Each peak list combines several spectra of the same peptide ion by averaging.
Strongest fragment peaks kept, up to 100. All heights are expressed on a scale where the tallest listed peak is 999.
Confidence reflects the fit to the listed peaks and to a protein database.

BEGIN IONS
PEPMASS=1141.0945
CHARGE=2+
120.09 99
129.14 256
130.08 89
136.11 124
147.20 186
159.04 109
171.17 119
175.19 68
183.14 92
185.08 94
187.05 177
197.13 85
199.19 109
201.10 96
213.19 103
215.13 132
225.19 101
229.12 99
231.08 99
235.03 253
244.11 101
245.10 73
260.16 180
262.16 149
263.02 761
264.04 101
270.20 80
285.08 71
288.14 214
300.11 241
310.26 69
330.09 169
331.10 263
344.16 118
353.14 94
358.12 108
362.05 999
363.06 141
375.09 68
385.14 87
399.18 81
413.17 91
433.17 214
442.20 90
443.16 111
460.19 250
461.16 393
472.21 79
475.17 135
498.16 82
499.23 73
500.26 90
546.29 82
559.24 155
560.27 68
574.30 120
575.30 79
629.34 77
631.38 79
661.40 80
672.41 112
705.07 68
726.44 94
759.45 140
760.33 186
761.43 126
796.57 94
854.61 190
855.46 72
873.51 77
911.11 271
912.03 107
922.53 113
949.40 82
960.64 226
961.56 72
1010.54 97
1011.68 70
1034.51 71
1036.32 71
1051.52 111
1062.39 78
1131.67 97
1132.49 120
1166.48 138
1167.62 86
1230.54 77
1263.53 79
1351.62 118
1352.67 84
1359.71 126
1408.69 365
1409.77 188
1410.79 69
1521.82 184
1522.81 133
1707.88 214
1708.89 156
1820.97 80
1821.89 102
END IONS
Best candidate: MMVVLGELGGKDEYSLVEALK
Confidence: 0.99
Elemental formula: C101H169N23O32S2
Matched intensity: 61%
Residues whose order the peaks leave open: G10-K11
Peak identities:
b3 362.05
b2 263.02
b4 461.16
y13 1408.69
y17++ 911.11
y3 331.10
y1-H2O 129.14
a2 235.03
y4 460.19
y18++ 960.64
a4 433.17
y16 1707.88
y16++ 854.61
y13 13C 1409.77
y1 147.20
b7 760.33
y14 1521.82
y2 260.16
y16 13C 1708.89
y5 559.24
b3 13C 363.06
y7 759.45
y10 1166.48
y14 13C 1522.81
b13 1359.71
imm. Y 136.11
b5 574.30
y12 1351.62
b3-H2O 344.16
y8 922.53
y6 672.41
b4-H2O or y4-NH3 443.16
y9 1051.52
b17 1821.89
y4-H2O 442.20
y10 13C 1167.62
y12 13C 1352.67
a5 546.29
y17 1820.97
b6 631.38
b8 873.51
b12 1230.54
y9-NH3 1034.51
y5 13C 560.27
y13++ 705.07

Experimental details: Sample source (organism): Zea mays. Method used for fragmentation: HCD. MS2 resolution: low (0.5 m/z tolerance).